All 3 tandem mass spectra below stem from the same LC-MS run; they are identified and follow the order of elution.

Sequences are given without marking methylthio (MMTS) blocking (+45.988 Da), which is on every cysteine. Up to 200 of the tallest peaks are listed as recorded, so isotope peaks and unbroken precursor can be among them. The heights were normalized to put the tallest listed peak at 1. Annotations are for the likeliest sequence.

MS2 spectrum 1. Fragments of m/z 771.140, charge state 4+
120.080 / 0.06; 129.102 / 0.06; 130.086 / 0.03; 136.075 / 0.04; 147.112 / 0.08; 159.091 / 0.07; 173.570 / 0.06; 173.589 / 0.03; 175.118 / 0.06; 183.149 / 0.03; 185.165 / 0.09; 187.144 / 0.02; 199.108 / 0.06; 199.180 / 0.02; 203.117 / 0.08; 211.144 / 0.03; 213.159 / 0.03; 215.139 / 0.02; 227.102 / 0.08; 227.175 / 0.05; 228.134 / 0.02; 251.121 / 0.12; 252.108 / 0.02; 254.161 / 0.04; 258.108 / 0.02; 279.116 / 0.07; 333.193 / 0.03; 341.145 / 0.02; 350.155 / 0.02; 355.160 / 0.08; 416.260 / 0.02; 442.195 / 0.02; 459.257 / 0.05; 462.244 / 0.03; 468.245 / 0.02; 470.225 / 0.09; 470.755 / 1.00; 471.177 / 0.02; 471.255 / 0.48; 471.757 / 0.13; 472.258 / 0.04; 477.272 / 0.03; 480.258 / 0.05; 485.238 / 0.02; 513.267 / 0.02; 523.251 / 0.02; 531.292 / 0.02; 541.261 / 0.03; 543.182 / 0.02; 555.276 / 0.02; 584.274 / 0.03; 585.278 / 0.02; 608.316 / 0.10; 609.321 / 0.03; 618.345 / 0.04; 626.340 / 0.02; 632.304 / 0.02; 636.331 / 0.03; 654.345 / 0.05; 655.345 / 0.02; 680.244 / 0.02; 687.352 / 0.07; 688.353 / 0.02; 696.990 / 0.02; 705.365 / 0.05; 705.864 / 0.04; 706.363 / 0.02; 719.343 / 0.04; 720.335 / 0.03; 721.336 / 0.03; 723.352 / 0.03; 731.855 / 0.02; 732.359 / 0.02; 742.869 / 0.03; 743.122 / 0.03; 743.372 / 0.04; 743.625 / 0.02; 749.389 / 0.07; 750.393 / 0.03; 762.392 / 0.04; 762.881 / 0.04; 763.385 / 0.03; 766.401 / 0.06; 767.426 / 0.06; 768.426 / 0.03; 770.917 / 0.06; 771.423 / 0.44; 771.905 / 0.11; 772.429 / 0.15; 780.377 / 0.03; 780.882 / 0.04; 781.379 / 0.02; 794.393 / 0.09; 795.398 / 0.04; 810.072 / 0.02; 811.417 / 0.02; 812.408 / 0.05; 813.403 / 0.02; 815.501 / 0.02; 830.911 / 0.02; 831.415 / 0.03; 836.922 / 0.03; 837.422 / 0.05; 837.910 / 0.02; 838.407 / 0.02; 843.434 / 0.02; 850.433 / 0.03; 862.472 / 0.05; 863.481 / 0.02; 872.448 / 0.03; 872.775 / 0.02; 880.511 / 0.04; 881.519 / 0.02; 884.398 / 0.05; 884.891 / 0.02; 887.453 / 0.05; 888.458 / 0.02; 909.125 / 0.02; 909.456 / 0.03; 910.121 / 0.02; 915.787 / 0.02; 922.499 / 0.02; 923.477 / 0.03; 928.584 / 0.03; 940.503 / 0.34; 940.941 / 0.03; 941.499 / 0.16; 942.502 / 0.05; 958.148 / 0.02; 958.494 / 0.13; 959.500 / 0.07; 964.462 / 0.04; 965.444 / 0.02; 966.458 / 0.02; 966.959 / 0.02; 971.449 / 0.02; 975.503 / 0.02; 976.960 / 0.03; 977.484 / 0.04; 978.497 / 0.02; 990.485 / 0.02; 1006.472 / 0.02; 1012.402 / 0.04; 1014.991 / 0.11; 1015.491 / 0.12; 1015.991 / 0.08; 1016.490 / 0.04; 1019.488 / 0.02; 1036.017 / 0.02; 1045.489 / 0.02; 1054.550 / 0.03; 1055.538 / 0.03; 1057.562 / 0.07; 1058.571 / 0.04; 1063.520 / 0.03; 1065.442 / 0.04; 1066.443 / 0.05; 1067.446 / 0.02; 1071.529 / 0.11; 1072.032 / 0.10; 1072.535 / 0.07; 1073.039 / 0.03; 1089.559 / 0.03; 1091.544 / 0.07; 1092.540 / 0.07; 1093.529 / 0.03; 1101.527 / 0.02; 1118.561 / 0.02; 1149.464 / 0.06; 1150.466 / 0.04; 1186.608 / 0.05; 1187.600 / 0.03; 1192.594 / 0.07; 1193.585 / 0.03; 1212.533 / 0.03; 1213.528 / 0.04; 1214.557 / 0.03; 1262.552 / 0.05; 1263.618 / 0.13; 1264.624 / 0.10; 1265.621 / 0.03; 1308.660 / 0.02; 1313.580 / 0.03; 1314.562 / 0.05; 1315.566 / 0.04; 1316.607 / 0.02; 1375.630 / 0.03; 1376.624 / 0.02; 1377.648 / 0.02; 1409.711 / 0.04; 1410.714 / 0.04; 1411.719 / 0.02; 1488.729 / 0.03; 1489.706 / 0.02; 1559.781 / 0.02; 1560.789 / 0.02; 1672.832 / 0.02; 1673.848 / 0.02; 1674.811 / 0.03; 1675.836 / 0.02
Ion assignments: y1-H2O = 129.10, y1-NH3 = 130.09, y1 = 147.11, Imm-W = 159.09, a2 = 183.15, b2 = 211.14, y2 = 333.19, internal PEQ = 355.16, internal PEQS = 442.20, y7-NH3++ = 462.24, b4 = 468.25, internal PTGVD = 470.23, y7++ = 470.76, y7++ isotope = 471.26, y7++ 2nd isotope = 471.76, y7++ 3rd isotope = 472.26, internal PRPE = 480.26, internal PEQSV = 541.26, b5 = 555.28, internal PRPEQ = 608.32, internal PRPEQ isotope = 609.32, b6-H2O = 636.33, b6 = 654.35, b6 isotope = 655.35, y5 = 687.35, y5 isotope = 688.35, y18+++ = 696.99, y12++ = 705.37, y12++ isotope = 705.86, y12++ 2nd isotope = 706.36, y26++++ = 742.87, y26++++ isotope = 743.12, y26++++ 2nd isotope = 743.37, y26++++ 3rd isotope = 743.63, y13++ = 762.39, b7 = 767.43, b7 isotope = 768.43, internal PRPEQW = 794.39, internal PRPEQW isotope = 795.40, y21+++ = 810.07, y14++ = 830.91, b23+++ = 831.42, b15++ = 836.92, b15++ isotope = 837.42, y6 = 843.43, b8 = 880.51, b8 isotope = 881.52, y7-H2O = 922.50, y7-NH3 = 923.48, y7 = 940.50, y16++ = 940.94, y7 isotope = 941.50, y7 2nd isotope = 942.50, b18++ = 964.46, y8 = 1055.54, b20++ = 1071.53, b20++ isotope = 1072.03, b20++ 2nd isotope = 1072.54, b20++ 3rd isotope = 1073.04, y19++ = 1101.53, y12 = 1409.71, y12 isotope = 1410.71, y12 2nd isotope = 1411.72, b15 = 1672.83, b15 isotope = 1673.85
Candidate sequences:
1. IPEQSVLLLHACAHNPTGVDPRPEQWK - 0.99
Likely also present: FMATNDLMTELQK [z=2] - b2 = 279.12, b3 = 350.16, y5 = 618.35, y6 = 749.39, y7 = 862.47, y9 = 1091.54, y10 = 1192.59

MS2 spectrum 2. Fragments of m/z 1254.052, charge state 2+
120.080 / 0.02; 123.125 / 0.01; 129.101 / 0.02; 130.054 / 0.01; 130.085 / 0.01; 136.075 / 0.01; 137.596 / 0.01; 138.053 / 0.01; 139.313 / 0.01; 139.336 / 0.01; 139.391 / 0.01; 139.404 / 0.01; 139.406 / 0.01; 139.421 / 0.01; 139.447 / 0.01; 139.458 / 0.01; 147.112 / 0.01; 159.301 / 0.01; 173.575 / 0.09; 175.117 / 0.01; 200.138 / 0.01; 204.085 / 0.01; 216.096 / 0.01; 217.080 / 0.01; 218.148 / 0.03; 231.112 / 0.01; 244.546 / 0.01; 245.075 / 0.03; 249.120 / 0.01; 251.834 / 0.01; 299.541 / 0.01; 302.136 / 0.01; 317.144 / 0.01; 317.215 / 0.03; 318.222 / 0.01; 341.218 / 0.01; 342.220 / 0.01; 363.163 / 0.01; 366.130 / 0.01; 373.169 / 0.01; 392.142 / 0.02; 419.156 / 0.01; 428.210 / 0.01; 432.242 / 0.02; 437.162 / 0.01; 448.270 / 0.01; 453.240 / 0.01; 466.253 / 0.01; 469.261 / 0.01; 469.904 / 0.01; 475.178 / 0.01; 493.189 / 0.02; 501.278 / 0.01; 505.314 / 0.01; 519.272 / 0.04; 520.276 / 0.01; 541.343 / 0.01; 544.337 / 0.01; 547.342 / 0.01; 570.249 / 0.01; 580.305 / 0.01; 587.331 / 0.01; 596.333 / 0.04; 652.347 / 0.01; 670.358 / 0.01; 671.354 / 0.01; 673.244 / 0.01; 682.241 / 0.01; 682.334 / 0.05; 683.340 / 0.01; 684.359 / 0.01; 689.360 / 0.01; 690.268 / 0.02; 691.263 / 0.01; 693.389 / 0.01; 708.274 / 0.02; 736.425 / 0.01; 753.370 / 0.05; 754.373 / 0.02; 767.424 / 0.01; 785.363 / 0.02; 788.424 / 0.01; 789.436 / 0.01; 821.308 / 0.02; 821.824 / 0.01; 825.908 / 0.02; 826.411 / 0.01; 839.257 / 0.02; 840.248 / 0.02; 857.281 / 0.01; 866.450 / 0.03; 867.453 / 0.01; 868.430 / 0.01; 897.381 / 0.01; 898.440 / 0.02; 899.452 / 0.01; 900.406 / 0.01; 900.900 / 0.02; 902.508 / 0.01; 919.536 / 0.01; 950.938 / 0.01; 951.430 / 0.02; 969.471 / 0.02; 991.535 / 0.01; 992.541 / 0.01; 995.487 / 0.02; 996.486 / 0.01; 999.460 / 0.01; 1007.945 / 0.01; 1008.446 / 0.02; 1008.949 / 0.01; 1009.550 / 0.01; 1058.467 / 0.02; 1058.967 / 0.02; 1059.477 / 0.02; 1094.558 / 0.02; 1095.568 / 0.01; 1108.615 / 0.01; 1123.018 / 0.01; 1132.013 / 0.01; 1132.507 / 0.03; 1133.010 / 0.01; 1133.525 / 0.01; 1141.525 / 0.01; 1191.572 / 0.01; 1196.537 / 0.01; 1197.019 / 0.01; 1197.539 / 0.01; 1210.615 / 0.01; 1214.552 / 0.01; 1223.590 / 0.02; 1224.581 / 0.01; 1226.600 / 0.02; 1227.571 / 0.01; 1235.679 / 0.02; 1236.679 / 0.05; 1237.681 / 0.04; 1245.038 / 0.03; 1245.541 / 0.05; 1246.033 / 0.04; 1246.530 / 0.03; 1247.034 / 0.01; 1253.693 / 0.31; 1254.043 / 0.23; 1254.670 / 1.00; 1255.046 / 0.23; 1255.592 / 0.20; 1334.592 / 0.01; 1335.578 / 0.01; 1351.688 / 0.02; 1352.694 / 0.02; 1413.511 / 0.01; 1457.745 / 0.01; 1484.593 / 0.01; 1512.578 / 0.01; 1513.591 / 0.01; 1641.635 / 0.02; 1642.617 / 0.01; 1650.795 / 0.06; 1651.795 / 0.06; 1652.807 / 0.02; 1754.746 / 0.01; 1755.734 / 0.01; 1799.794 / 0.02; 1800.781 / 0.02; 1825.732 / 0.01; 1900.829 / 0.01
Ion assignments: Imm-F = 120.08, y1-H2O = 129.10, y1-NH3 = 130.09, Imm-Y = 136.08, y1 = 147.11, y2-H2O = 200.14, internal TN = 216.10, a2 = 217.08, y2 = 218.15, internal FT-H2O = 231.11, b2 = 245.08, internal FT = 249.12, internal TNT = 317.14, y3 = 317.22, y3 isotope = 318.22, internal FTN = 363.16, internal DKE = 373.17, b3 = 392.14, internal PSDK = 428.21, y4 = 432.24, internal AYSD = 437.16, b4-H2O = 475.18, b4 = 493.19, y5 = 519.27, y5 isotope = 520.28, y6 = 682.33, y6 isotope = 683.34, b6-H2O = 690.27, b6-NH3 = 691.26, b6 = 708.27, y7 = 753.37, y7 isotope = 754.37, b14++ = 821.31, y15++ = 825.91, y15++ isotope = 826.41, b7-H2O = 839.26, b7-NH3 = 840.25, b7 = 857.28, y8 = 866.45, y8 isotope = 867.45, y16++ = 900.41, y16++ isotope = 900.90, y17++ = 950.94, y9 = 995.49, y9 isotope = 996.49, y18++ = 1007.95, y18++ isotope = 1008.45, y18++ 2nd isotope = 1008.95, y19++ = 1058.47, y19++ isotope = 1058.97, y19++ 2nd isotope = 1059.48, y10 = 1094.56, y10 isotope = 1095.57, y20-H2O++ = 1123.02, y20++ = 1132.01, y21++ = 1196.54, y11 = 1223.59, precursor-H2O++ = 1245.04, precursor-NH3++ = 1245.54, precursor-NH3++ isotope = 1246.03, precursor-NH3++ 2nd isotope = 1246.53, precursor-NH3++ 3rd isotope = 1247.03, precursor++ = 1254.04, y12 = 1351.69, y12 isotope = 1352.69, b12 = 1413.51, a13 = 1484.59, b13 = 1512.58, b13 isotope = 1513.59, b14 = 1641.64, y15 = 1650.80, y15 isotope = 1651.80, y15 2nd isotope = 1652.81, b15 = 1754.75, b15 isotope = 1755.73, y16 = 1799.79, b16 = 1825.73, y17 = 1900.83
Candidate sequences:
1. DEFTNTCPSDKEVEIAYSDVAK - 0.99

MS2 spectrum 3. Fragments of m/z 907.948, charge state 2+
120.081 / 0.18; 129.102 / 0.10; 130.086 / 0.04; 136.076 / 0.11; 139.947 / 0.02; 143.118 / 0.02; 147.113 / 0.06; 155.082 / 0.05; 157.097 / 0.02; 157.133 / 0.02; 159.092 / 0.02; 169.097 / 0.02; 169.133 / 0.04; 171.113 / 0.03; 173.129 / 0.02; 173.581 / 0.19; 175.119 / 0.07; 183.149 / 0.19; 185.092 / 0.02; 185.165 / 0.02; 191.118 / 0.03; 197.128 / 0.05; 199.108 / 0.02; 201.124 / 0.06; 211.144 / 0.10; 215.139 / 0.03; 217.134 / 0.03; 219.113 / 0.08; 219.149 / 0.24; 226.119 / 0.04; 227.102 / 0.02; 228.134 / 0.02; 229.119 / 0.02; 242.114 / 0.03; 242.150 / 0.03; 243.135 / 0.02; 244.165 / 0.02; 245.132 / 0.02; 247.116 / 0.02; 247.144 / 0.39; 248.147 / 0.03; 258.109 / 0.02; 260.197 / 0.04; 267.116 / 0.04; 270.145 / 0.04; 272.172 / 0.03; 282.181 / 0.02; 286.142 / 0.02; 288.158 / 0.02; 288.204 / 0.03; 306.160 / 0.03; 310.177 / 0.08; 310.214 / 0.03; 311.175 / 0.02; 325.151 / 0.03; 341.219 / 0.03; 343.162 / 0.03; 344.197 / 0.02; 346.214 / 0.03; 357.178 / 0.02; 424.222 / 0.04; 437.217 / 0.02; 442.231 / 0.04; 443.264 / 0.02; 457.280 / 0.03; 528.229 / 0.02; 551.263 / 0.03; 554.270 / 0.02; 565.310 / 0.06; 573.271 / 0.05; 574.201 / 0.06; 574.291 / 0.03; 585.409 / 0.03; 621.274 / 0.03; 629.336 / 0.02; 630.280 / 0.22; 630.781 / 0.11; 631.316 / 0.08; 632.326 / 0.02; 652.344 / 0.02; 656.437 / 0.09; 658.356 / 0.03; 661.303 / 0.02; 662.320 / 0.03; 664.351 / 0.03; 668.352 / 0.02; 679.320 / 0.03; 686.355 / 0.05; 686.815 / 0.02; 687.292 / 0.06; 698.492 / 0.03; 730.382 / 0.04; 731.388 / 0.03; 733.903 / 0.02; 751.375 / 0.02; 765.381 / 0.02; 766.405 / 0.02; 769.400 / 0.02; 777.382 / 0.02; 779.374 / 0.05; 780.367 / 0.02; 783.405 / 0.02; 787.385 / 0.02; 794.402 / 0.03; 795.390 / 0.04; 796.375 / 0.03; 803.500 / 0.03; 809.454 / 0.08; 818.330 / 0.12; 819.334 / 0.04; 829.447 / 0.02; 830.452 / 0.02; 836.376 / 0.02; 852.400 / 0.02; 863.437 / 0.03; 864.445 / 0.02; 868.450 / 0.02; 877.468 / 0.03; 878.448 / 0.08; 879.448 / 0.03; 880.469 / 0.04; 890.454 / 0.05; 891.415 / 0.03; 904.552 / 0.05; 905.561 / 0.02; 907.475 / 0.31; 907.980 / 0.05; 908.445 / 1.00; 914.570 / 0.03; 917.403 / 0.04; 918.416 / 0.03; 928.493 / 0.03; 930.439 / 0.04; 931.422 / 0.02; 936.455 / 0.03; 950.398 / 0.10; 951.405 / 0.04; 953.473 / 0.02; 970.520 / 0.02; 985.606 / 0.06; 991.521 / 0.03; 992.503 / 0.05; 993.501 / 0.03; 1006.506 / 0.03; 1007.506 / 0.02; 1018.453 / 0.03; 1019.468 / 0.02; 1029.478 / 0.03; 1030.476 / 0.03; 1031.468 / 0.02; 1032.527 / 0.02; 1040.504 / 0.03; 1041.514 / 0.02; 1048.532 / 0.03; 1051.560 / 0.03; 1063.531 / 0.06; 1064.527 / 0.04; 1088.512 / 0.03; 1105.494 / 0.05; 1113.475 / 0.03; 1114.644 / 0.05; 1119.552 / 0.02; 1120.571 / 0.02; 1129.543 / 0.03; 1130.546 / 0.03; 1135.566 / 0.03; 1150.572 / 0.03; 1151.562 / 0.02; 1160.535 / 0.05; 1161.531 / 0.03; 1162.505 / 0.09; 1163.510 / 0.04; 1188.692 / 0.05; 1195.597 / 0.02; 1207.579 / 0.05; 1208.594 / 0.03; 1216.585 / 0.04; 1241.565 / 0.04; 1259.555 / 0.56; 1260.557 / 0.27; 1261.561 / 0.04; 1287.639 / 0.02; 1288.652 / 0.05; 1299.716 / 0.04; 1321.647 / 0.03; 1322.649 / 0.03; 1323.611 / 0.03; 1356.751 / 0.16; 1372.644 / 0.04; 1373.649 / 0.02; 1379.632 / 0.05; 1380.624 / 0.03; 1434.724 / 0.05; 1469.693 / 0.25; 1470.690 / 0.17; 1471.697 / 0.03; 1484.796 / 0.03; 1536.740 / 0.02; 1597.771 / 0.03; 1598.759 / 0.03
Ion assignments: Imm-F = 120.08, y1-H2O = 129.10, y1-NH3 = 130.09, Imm-Y = 136.08, y1 = 147.11, internal PG = 155.08, internal VP-CO = 169.13, internal TV-CO = 173.13, internal PL-CO = 183.15, internal VP = 197.13, internal TV = 201.12, internal PL = 211.14, a2 = 219.15, internal PGS = 242.11, internal ML = 245.13, b2 = 247.14, b2 isotope = 248.15, internal STV-H2O = 270.15, internal STV = 288.16, y2 = 310.18, internal VPL = 310.21, internal PGST = 343.16, internal FVP = 344.20, b3 = 346.21, internal PGSTV = 442.23, b4 = 443.26, internal PGSTVM = 573.27, y4 = 574.20, y11-H2O++ = 621.27, y11++ = 630.28, y11++ isotope = 630.78, y12++ = 686.82, y5 = 687.29, y6 = 818.33, y6 isotope = 819.33, y7 = 917.40, y8 = 1018.45, y9 = 1105.49, y10 = 1162.51, y10 isotope = 1163.51, y11-H2O = 1241.57, y11 = 1259.56, y11 isotope = 1260.56, y11 2nd isotope = 1261.56, y12 = 1372.64, y12 isotope = 1373.65, y13 = 1469.69, y13 isotope = 1470.69, y13 2nd isotope = 1471.70
Candidate sequences:
1. VFVPLPGSTVMLCDYK - 0.99

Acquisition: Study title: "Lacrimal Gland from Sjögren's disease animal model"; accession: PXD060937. The sample was sourced from Mus musculus. The study compares the lacrimal gland proteome of a mouse model of Sjögren's disease and aqueous-deficient dry eye with wild-type control mice. Lacrimal glands from 38-week-old male NOD-derived NOR/LtJ mice and age- and sex-matched BALB/c controls were analysed by label-free quantitative proteomics. Sample conditions: material: lacrimal gland; strain: BALB/c; health: healthy control; time: 38 weeks of age; extract: urea lysate, S-Trap tryptic digest. Digestion protease: trypsin. The mass spectrometer used was Orbitrap Fusion ETD, with HCD as the fragmentation method.